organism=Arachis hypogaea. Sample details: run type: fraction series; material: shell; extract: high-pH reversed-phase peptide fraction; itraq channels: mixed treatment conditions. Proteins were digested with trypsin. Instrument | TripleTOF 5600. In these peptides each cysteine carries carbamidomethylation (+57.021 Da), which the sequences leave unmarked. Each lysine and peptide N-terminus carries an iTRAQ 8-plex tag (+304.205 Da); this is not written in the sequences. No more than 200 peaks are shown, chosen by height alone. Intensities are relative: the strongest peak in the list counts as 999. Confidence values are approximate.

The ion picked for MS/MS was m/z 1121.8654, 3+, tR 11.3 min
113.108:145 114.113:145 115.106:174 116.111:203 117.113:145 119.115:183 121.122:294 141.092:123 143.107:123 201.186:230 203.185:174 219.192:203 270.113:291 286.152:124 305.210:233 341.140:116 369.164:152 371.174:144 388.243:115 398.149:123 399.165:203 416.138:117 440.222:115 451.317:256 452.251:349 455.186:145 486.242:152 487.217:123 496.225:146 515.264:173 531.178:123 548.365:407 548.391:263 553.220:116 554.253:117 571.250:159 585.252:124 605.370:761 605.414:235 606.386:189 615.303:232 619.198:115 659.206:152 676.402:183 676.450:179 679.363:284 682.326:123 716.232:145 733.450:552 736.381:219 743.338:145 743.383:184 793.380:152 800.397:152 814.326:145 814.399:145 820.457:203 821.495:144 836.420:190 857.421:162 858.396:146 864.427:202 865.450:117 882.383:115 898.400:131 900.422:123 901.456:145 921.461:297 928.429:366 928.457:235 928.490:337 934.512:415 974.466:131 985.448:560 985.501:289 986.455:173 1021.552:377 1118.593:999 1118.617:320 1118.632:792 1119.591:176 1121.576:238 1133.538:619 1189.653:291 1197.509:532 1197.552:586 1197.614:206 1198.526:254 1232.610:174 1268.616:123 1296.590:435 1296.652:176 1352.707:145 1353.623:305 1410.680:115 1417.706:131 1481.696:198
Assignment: M[+15.9949]YQGGAGPDVGGAGAGDDDYAPSGGSGAGPK (0.99)
Calculated monoisotopic mass: 3362.5571 Da; Protein match: Heat shock cognate 70 kDa protein (Ahy_A06g027863, A0A445CQ19); Species: Arachis hypogaea; Observed mass: 3362.574 Da
Annotation: b(9) at 1197.552, y(5) at 733.450, y(8) at 934.512, y(2) at 548.365, y(9) at 1021.552, b(1) at 452.251, y(10) at 1118.617, b(11) at 1353.623, tag reporter at 121.122, y(11) at 1189.653, y(1) at 451.317, b(6) at 928.457, b(2) at 615.303, tag reporter at 116.111, b(13) at 1481.696, b(3) at 743.383, tag reporter at 119.115, tag reporter at 115.106, b(5) at 857.421, b(4) at 800.397, tag reporter at 113.108, tag reporter at 114.113, tag reporter at 117.113, y(12) at 1352.707, b(13)-CH4SO at 1417.706, b(12) at 1410.680